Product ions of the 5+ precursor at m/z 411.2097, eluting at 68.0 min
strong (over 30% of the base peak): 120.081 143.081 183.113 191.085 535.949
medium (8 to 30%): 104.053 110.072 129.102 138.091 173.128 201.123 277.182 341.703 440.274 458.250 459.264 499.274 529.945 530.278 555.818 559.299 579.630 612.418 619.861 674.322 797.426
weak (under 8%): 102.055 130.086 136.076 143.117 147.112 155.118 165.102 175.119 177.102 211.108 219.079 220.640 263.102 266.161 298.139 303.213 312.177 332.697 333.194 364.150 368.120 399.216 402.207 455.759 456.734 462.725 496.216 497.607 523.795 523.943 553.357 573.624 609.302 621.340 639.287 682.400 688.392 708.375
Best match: EVSMDDHKLSLDELHRK 99%
Chemical formula: C86H142N26O30S | Intensity explained: 41% | Bond coverage: 14 of 16 | Source protein: Sodium/potassium-transporting ATPase subunit alpha-1 (Atp1a1, Q8VDN2) | Position in protein: 38-54 | Residues whose order the peaks leave open: E1-S3
Peaks accounted for: 535.949 [y13+++]; 459.264 [y11+++]; 440.274 [y3]; 579.630 [y14+++]; 129.102 [y1-H2O]; 110.072 [imm(H)]; 555.818 [y9++]; 201.123 [a2]; 277.182 [y4++]; 499.274 [y8++]; 619.861 [y10++]; 104.053 [imm(M)]; 797.426 [y6]; 341.703 [y5++]; 553.357 [y4]; 332.697 [y5-H2O++]; 399.216 [y6++]; 682.400 [y5]; 496.216 [internal-DDHK]; 303.213 [y2]; 497.607 [y12+++]; 211.108 [b2-H2O]; 220.640 [y3++]; 102.055 [a1]; 147.112 [y1]; 368.120 [internal-DDH]; 298.139 [b3-H2O]; 455.759 [y7++]; 130.086 [y1-NH3]; 688.392 [y11++]

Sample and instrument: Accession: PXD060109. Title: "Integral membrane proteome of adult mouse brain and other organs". The sample comes from Mus musculus. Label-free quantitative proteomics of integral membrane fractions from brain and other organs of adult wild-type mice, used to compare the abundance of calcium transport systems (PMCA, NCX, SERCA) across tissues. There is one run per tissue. Sample conditions: genotype: wild type; material: forebrain; extract: integral membrane fraction (carbonate-extracted); time: adult. The proteins underwent trypsin digestion.